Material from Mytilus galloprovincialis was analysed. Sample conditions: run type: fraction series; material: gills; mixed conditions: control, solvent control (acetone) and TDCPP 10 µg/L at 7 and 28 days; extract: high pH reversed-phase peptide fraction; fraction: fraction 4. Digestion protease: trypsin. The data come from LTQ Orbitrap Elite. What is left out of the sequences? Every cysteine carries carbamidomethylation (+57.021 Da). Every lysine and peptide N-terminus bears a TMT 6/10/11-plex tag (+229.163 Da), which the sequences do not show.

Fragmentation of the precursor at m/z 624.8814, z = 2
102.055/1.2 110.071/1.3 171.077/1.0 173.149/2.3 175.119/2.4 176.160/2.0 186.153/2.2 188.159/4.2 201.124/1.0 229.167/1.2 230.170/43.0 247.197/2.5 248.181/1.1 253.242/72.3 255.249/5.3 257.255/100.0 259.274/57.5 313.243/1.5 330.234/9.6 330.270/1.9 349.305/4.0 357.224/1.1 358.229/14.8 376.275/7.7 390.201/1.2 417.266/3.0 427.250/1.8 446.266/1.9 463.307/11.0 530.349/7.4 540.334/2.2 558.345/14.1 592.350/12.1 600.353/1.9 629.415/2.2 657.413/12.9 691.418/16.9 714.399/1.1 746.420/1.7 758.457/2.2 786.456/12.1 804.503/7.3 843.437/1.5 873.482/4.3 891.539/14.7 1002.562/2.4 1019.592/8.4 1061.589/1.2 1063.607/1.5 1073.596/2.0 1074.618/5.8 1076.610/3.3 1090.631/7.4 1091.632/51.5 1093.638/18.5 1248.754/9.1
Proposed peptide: QSIVESK (99%)
Mods: only the fixed ones
Error: -0.7 ppm
Matched intensity: 36%
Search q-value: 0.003
Protein: Transglutaminase 1 (MGAL_10B017019, A0A8B6CK43)
Location: 641-647
Neutral mass: 1247.748 Da
Order not shown by the fragments: none
Marked peaks: 230.170 [whole tag], 691.418 [y4], 358.229 [b1], 891.539 [y6], 558.345 [b3], 657.413 [b4], 592.350 [y3], 786.456 [b5], 463.307 [y2], 330.234 [a1], 1248.754 [prec], 376.275 [y1], 530.349 [a3], 804.503 [y5], 873.482 [b6], 417.266 [a2], 758.457 [a5], 540.334 [b3-18], 629.415 [a4], 446.266 [y6^2+], 427.250 [b2-18], 102.055 [Imm-E]